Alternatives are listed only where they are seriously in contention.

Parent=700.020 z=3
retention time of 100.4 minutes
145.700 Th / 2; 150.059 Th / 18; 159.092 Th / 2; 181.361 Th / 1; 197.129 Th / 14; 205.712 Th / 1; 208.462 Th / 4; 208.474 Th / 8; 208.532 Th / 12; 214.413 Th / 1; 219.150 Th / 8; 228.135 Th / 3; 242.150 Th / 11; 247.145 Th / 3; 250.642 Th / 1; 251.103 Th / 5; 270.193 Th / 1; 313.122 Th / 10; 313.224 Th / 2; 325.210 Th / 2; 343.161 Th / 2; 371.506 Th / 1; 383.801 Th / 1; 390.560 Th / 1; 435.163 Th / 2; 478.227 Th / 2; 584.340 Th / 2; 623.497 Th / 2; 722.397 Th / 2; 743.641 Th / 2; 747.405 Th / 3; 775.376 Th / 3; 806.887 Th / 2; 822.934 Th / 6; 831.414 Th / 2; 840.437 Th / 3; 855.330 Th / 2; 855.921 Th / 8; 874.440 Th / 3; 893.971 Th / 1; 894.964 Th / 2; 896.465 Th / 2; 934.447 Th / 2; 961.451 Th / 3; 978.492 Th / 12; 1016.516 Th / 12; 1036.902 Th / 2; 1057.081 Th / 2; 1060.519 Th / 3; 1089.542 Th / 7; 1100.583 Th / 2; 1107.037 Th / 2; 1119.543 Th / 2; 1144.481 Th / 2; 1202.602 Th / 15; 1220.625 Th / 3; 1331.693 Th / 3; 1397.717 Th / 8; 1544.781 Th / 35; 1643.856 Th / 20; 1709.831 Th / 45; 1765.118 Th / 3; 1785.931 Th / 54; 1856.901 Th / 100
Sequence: AAVFVDRAGEWKLGGLDYM [high, 90%]
Chemical formula: C96H144N24O27S
Intensity explained: 60%
Backbone bonds with an ion: 8 of 18
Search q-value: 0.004
From protein: N-terminal kinase-like protein (SCYL1, Q96KG9)
Organism: Homo sapiens
Observed mass: 2097.038 Da
Fragment annotation:
mz,ion
150.06,y1
159.09,Imm-W
219.15,internal VF-CO
228.14,internal LGG
242.15,b3
247.15,internal VF
313.12,y2
343.16,internal GGLD
722.40,b13++
896.47,y8
978.49,y17++
1016.52,b10
1202.60,b11
1709.83,y15
1785.93,b17
1856.90,y16

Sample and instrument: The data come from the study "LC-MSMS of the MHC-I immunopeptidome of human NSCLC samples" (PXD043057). Sample organism: Homo sapiens. Undigested sample; no protease applied. The instrument in this experiment was orbitrap.